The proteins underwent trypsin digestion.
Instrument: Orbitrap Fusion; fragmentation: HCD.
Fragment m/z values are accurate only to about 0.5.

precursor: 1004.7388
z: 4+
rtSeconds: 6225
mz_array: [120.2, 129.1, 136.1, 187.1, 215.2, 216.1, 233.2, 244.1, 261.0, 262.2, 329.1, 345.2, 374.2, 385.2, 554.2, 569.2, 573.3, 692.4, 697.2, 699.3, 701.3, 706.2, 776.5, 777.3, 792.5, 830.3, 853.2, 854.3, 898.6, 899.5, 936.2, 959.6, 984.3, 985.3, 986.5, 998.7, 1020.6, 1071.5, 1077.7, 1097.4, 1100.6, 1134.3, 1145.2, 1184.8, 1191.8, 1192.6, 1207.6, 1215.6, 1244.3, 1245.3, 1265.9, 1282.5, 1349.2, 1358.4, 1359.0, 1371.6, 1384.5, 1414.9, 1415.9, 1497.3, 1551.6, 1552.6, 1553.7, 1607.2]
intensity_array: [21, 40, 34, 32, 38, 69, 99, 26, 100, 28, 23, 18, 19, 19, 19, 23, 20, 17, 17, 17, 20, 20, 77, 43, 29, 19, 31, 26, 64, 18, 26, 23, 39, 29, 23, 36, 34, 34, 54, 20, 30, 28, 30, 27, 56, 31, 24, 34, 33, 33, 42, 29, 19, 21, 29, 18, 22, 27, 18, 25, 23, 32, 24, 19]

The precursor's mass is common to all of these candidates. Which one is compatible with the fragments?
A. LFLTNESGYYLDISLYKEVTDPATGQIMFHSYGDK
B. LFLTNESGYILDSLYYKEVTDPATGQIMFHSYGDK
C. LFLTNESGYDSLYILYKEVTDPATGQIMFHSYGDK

A, which is LFLTNESGYYLDISLYKEVTDPATGQIMFHSYGDK. Matched ions (b and y): 19 for A, 16 for B and 17 for C.

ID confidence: high, 99%
Annotated peaks:
imm F 120.2
y1-H2O 129.1
imm Y 136.1
a2 233.2
y2-H2O or b2-NH3 244.1
b2 261.0
b3 374.2
y5 569.2
y12^2 692.4
b6-NH3 701.3
y6 706.2
y14^2 776.5
y7 853.2
y8 984.3
y8 13C 985.3
y18^2 998.7
y28^3 1071.5
y9 1097.4
y22^2 1244.3
y11 1282.5
y24-H2O^2 1349.2
y24^2 1358.4
b24-NH3^2 or b24-H2O^2 1359.0
y25^2 1414.9
y14 1551.6